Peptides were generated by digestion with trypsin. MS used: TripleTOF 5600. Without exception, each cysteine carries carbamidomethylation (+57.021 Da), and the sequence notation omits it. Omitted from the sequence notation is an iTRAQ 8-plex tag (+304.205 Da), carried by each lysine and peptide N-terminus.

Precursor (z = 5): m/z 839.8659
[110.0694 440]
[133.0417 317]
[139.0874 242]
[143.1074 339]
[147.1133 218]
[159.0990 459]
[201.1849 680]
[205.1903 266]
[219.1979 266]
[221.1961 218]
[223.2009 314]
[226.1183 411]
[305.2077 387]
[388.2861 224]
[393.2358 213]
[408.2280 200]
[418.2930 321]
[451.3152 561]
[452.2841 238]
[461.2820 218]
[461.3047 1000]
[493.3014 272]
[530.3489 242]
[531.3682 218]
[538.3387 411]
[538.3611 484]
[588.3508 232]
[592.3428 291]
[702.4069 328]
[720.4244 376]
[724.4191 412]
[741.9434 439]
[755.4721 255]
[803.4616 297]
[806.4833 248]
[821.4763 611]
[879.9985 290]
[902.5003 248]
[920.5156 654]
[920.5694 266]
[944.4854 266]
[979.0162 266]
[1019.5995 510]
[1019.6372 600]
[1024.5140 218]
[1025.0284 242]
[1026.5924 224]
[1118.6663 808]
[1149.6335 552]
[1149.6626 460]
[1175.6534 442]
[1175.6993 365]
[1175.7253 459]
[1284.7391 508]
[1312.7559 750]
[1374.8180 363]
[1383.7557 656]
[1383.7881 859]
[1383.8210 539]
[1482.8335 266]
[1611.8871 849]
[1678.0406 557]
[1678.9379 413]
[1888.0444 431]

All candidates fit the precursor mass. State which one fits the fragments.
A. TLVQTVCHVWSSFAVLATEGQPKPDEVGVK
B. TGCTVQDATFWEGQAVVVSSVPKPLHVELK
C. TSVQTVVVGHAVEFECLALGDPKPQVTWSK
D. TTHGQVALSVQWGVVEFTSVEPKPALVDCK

TSVQTVVVGHAVEFECLALGDPKPQVTWSK (C). How many b and y ions match? 1 for A, 1 for B, 17 for C and 2 for D.

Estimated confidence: 99%
Assigned peaks: 451.3152 = y1; 724.4191 = y3; 1149.6626 = y7; 493.3014 = b2; 720.4244 = b4; 821.4763 = b5; 1019.5995 = b7; 1118.6663 = b8; 1175.6993 = b9; 1312.7559 = b10; 1383.7881 = b11; 1482.8335 = b12; 741.9434 = b12^2+; 1611.8871 = b13; 879.9985 = b14^2+; 1888.0444 = b15; 1024.5140 = b16^2+; 1678.9379 = y25-18^2+; 702.4069 = b4-18; 803.4616 = b5-18; 755.4721 = int(PKPQ); 110.0694 = H immonium; 133.0417 = C(cam) immonium